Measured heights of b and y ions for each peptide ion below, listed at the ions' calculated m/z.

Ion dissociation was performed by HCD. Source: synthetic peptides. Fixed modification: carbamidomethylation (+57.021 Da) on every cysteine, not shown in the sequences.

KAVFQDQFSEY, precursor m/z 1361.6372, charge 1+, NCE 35
182.0812: 300 y1
200.1394: 1200 b2
299.2078: 4800 b3
311.1237: 300 y2
398.1558: 200 y3
446.2762: 4500 b4
545.2242: 300 y4
574.3348: 5400 b5
673.2828: 400 y5
689.3617: 10000 b6
817.4203: 3701 b7
916.3683: 300 y7
964.4887: 3401 b8
1051.5208: 1400 b9
1063.4368: 300 y8
1180.5634: 1700 b10

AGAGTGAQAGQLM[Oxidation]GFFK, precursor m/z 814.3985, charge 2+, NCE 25
129.0659: 300 b2
147.1128: 1200 y1
200.1030: 600 b3
257.1244: 1000 b4
294.1812: 2700 y2
358.1721: 2100 b5
415.1936: 800 b6
441.2496: 400 y3
486.2307: 1600 b7
498.2711: 3101 y4
571.7868: 500 y10^2+
607.3054: 100 y11^2+
614.2892: 2400 b8
635.8161: 100 y12^2+
645.3065: 2500 y5
685.3264: 2200 b9
686.3399: 1899 y13^2+
714.8506: 3000 y14^2+
742.3478: 500 b10
750.3692: 1700 y15^2+
758.3906: 2500 y6
778.8799: 900 y16^2+
870.4064: 700 b11
886.4492: 1000 y7
943.4706: 10000 y8
983.4905: 800 b12
1014.5077: 9199 y9
1130.5259: 600 b13
1142.5663: 6001 y10
1187.5474: 300 b14
1213.6034: 2800 y11
1270.6249: 6201 y12
1334.6157: 700 b15
1371.6726: 900 y13
1428.6940: 500 y14
1481.6842: 400 b16

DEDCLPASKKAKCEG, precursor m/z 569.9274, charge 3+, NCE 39
245.0768: 3799 b2
360.1038: 1100 b3
365.1125: 1600 y3
410.7209: 200 y7^2+
454.2369: 800 y8^2+
489.7555: 1200 y9^2+
493.2075: 900 y4
538.2819: 10000 y10^2+
564.2446: 1100 y5
594.8239: 1500 y11^2+
674.8392: 600 y12^2+
692.3396: 1801 y6
732.3527: 1100 y13^2+
820.4346: 600 y7
907.4666: 1400 y8
978.5037: 1000 y9
1075.5564: 3799 y10
1188.6405: 200 y11

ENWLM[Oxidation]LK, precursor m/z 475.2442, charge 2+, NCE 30
147.1128: 4399 y1
244.0928: 1700 b2
260.1969: 3601 y2
353.7014: 700 y5^2+
407.2323: 10000 y3
410.7229: 200 y6^2+
430.1721: 200 b3
520.3163: 8101 y4
706.3956: 5298 y5
820.4386: 700 y6

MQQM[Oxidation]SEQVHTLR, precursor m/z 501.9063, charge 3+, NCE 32
175.1190: 2900 y1
260.1064: 4500 b2
263.6584: 2100 y4^2+
288.2030: 1500 y2
313.1927: 500 y5^2+
377.2219: 600 y6^2+
388.1649: 500 b3
389.2507: 6099 y3
441.7432: 600 y7^2+
485.2592: 3899 y8^2+
526.3096: 10000 y4
558.7770: 2300 y9^2+
622.8062: 800 y10^2+
625.3780: 4500 y5
753.4366: 3201 y6
882.4792: 1600 y7
969.5112: 4399 y8
1116.5466: 400 y9